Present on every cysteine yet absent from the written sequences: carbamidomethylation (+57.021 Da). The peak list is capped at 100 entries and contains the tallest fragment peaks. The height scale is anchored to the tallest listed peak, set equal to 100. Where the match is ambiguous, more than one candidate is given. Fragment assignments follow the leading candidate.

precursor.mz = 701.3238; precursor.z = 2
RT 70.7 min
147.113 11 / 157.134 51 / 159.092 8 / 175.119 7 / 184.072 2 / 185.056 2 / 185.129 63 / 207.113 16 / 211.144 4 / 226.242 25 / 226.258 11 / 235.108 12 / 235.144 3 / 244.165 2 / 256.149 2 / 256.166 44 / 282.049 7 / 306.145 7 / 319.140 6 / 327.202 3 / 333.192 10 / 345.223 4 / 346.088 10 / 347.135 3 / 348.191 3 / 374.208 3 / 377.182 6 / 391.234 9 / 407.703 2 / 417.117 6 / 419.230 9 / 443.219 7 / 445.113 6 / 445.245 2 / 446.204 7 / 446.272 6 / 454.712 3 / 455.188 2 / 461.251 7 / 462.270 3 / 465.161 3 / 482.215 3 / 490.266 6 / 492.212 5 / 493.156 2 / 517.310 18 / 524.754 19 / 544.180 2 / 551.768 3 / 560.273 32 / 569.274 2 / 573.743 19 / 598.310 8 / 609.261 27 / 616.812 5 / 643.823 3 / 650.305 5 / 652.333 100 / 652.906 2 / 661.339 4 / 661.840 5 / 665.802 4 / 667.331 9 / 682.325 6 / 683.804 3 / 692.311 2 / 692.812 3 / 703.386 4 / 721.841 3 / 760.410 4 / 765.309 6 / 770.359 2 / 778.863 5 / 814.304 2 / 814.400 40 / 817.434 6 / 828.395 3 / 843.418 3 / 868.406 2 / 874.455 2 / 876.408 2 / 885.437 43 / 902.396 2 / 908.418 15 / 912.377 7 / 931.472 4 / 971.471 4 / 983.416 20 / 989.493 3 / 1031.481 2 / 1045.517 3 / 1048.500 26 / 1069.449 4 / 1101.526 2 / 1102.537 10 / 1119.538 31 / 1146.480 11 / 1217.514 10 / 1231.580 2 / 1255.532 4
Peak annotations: y(1) +K at 147.113, y(2) +W at 333.192, y(3) +Q at 461.251, y(4) +H at 598.310, y(5) +S[Phospho] at 765.309, y(6) +F at 912.377, y(7) +A at 983.416, y(7)^2+ at 492.212, y(8) +Y at 1146.480, y(8)^2+ at 573.743, y(9) +A at 1217.514, y(9)^2+ at 609.261, y(10)^2+ +L at 665.802, b(2) +AL at 185.129, b(3) +A at 256.166, b(4) +Y at 419.230, b(5) +A at 490.266, b(9) at 1069.449, b(10) +W at 1255.532, y(5)-H3PO4 at 667.331, y(6)-H3PO4 at 814.400, y(6)-H3PO4^2+ at 407.703, y(7)-H3PO4 at 885.437, y(7)-H3PO4^2+ at 443.219, y(8)-H3PO4 at 1048.500, y(8)-H3PO4^2+ at 524.754, y(9)-H3PO4 at 1119.538, y(9)-H3PO4^2+ at 560.273, y(10)-H3PO4^2+ at 616.812, b(8)-H3PO4 at 843.418, b(9)-H3PO4 at 971.471, a(2) at 157.134, a(4) at 391.234, a(5) at 462.270, prec-H3PO4^2+ at 652.333, prec-H2O^2+ at 692.311, prec-NH3^2+ at 692.812, internal AY-CO at 207.113, internal AY at 235.108, internal AYA at 306.145, internal LAY at 348.191, immonium W at 159.092
Best candidate: ALAYAFS[Phospho]HQWK (0.99)
Modified residues: phosphorylation on S7
Molecular formula: C64H89N16O18P
Calculated mass: 1400.6278 Da
Explained intensity: 72%
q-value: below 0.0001

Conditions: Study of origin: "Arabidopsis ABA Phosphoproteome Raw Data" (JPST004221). The sample was obtained from Arabidopsis thaliana. Recorded for this sample: strain: Col-0; genotype: wild type; material: root; treatment: abscisic acid (ABA); dose: 50 µM; time: 0 min; extract: phosphopeptide enrichment (HAMMOC). For digestion, trypsin was used. Instrument: Q Exactive (fragmentation by HCD).